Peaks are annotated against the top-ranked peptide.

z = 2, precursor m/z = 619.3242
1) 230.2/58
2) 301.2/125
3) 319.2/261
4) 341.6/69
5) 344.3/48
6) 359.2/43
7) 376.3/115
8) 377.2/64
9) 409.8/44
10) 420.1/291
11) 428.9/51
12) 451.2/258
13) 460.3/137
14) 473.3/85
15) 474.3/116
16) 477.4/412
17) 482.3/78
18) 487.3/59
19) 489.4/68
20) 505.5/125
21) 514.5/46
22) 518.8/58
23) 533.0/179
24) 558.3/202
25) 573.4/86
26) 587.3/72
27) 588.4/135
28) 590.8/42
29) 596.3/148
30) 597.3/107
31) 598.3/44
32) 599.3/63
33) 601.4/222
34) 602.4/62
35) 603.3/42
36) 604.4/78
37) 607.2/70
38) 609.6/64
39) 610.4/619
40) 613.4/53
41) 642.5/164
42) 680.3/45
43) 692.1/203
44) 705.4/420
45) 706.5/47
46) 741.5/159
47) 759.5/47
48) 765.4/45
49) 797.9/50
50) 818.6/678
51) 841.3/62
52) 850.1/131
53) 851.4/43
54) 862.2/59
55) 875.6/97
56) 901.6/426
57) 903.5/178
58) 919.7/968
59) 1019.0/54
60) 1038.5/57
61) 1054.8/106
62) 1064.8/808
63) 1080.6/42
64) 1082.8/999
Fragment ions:
mz,ion
319.2,y2 +YH
420.1,y3 +T
680.3,y5 +FL
376.3,y6++ +A
359.2,b1 +[+229.1629]-E
487.3,b2 +Q
558.3,b3 +A
705.4,b4 +F
818.6,b5 +L
919.7,b6 +T
1082.8,b7 +Y
301.2,y2-H2O
901.6,b6-H2O
610.4,precursor-H2O++
706.5,b4 iso1
Candidates:
#1 [+229.1629]-EQAFLTYH (very strong)
Modifications: a TMT 6/10/11-plex tag on the N-terminus; Matched intensity: 49%; Source protein: Macrophage mannose receptor 1 (MRC1, P22897); Protein positions: 992-999; Organism: Homo sapiens; Measured neutral mass: 1236.634 Da; Termini: one end was not made by the enzyme

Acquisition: This one is from Homo sapiens. Cleaved with trypsin. Precursors were fragmented using CID; instrument: Orbitrap Fusion Lumos. Fragments were measured at unit resolution, so match them within 0.5 m/z.